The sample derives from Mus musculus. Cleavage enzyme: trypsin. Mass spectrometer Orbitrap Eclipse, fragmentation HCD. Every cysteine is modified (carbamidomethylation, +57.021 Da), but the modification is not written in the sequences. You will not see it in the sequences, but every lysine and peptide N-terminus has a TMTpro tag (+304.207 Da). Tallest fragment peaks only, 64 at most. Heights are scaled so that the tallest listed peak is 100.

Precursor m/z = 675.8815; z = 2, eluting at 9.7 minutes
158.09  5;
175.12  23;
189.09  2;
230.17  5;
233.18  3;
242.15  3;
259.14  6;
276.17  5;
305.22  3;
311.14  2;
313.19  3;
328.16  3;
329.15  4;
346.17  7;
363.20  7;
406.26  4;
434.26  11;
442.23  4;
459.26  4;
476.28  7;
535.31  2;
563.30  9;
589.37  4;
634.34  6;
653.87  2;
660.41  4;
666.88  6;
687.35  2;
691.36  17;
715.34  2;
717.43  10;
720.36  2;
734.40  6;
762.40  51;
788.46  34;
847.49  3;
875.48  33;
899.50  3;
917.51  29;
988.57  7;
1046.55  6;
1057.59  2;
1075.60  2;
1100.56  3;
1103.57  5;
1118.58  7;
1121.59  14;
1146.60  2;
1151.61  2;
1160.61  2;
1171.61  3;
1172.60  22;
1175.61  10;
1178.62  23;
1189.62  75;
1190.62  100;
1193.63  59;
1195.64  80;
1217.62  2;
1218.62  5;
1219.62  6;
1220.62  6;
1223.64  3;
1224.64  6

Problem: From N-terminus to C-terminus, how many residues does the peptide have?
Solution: Number of residues: 10.

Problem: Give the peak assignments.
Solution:
y1-NH3 158.09
y1 175.12
int. GAI 242.15
y2-NH3 259.14
y2 276.17
whole tag 305.22
int. AGAI 313.19
int. EAGA 329.15
y3-NH3 346.17
y3 363.20
a1 406.26
b1 434.26
y9++ 459.26
y4 476.28
a2 535.31
b2 563.30
y5 589.37
b3 634.34
y6 660.41
precursor-H2O++ 666.88
b4 691.36
y7 717.43
a5 734.40
b5 762.40
y8 788.46
a6 847.49
b6 875.48
y9-H2O 899.50
y9 917.51
b7 988.57
b8-H2O 1057.59
b8 1075.60

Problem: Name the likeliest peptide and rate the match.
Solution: EEAGAIISTR 0.99

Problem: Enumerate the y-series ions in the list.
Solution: y1, y2, y3, y4, y5, y6, y7, y8 and y9.

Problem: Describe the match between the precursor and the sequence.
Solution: The m/z should be 675.8810 in theory, so the error is +0.7 ppm.